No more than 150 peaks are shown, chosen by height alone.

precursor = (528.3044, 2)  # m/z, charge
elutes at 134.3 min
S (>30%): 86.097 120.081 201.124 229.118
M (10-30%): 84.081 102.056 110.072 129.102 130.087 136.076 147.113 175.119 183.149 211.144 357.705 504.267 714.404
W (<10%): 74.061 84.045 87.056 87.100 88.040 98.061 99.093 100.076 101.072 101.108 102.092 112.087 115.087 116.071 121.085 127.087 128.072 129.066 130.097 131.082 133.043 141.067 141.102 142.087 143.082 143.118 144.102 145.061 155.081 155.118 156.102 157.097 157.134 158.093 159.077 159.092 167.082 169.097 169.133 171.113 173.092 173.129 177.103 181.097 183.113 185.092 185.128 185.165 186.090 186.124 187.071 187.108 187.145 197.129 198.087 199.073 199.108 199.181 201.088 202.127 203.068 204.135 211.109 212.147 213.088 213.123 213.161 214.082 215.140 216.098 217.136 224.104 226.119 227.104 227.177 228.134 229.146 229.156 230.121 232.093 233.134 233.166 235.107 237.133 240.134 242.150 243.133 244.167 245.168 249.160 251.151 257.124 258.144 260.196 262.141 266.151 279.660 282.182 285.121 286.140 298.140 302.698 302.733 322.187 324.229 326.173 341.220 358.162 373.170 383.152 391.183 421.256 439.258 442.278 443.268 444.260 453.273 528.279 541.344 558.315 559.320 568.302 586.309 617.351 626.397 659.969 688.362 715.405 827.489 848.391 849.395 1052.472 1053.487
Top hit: DLLPLIEDK (0.99)
Calculated monoisotopic mass: 1054.5910 Da; Share of listed intensity explained: 54%; Backbone bonds with an ion: 7 of 8; Organism: Caenorhabditis elegans
Marked peaks: imm. L/I (86.097) | a2+ (201.124) | b2+ (229.118) | y6+ (714.404) | int LP (211.144) | int LP-CO (183.149) | y1-H2O+ (129.102) | imm. K-NH3 (84.081) | y1+ (147.113) | y1-NH3+ (130.087) | imm. E (102.056) | y4+ (504.267) | y6++ (357.705) | y3+ (391.183) | y2+ (262.141) | imm. E-H2O (84.045) | y3-H2O+ (373.170) | int LL-CO (199.181) | int PLIE (453.273) | int LLP (324.229) | a1+ (88.040) | int IE (243.133) | y5+ (617.351) | int IE-CO (215.140) | int PLIED (568.302) | imm. L/I iso1 (87.100) | int LL (227.177) | b2+ iso1 (230.121) | y7+ (827.489) | a2+ iso1 (202.127) | int LP iso1 (212.147) | y6+ iso1 (715.405) | b2-H2O+ (211.109) | b4+ (439.258) | int IED (358.162) | imm. K (101.108)

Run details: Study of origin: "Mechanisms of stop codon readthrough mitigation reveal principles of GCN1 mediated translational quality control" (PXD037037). The study covers Caenorhabditis elegans and Homo sapiens. The digesting enzyme was trypsin. For these measurements the instrument was Q Exactive HF and fragmentation was done by HCD.